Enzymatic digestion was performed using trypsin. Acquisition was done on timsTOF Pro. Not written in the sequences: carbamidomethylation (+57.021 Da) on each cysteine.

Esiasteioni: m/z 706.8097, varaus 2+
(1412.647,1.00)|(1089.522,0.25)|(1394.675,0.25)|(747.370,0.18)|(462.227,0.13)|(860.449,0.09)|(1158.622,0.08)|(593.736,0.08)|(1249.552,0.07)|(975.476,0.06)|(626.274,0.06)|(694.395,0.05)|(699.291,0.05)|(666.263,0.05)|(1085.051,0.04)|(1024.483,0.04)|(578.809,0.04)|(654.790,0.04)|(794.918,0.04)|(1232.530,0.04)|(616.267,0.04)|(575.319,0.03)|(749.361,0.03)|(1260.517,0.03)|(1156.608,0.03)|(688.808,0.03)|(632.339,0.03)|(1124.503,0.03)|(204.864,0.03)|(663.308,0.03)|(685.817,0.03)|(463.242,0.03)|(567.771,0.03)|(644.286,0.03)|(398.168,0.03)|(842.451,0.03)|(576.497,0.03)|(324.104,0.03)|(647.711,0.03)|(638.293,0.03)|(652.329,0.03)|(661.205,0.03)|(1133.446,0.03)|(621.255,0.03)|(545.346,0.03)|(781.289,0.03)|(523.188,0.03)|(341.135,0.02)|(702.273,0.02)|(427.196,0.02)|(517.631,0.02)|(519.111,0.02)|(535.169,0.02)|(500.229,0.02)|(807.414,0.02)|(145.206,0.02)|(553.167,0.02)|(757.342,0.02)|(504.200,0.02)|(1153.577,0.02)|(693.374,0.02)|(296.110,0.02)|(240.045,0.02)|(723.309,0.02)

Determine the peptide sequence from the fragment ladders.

At charge 2+, a precursor m/z of 706.8097 gives a neutral mass of 1411.605 Da.

y series read C-terminus first; origin at water plus a proton (19.018):
y? 462.227: +443.209 = a stretch that the mass alone does not identify
y? 575.319: +113.092 = L/I
y? 632.339: +57.020 = G
y? 747.370: +115.031 = D
y? 860.449: +113.079 = L/I
y? 975.476: +115.027 = D
y? 1089.522: +114.046 = N
y? 1249.552: +160.030 = C(+57.02)
How far from the last y ion to MH+? 163.06 = Y

b ladder, read from the N-terminal end, beginning with a proton (1.007):
b2 324.104: +323.097 = a gap that may be C(+57.02) + Y (this step gives no order)
b4 553.167: +229.063 = a gap that may be D + N (this step gives no order)
b5 666.263: +113.096 = L/I
b6 781.289: +115.026 = D

These singly charged ions give only part of the sequence: YCNDLDGL(443.209 Da). Leu and Ile weigh the same, so both are written L.

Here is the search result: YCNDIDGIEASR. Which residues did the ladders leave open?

443.209 = EASR (calculated 443.213)
Peptide mass: 1411.604 Da (calculated).

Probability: 99%
Peak annotations:
  462.227 y(4)
  575.319 y(5)
  632.339 y(6)
  747.370 y(7)
  860.449 y(8)
  975.476 y(9)
  1089.522 y(10)
  1249.552 y(11)
  324.104 b(2)
  553.167 b(4)
  666.263 b(5)
  781.289 b(6)
  842.451 y(8)-H2O
  1232.530 y(11)-NH3
  616.267 y(11)-H2O++
  535.169 b(4)-H2O
  1133.446 b(10)-H2O
  296.110 a(2)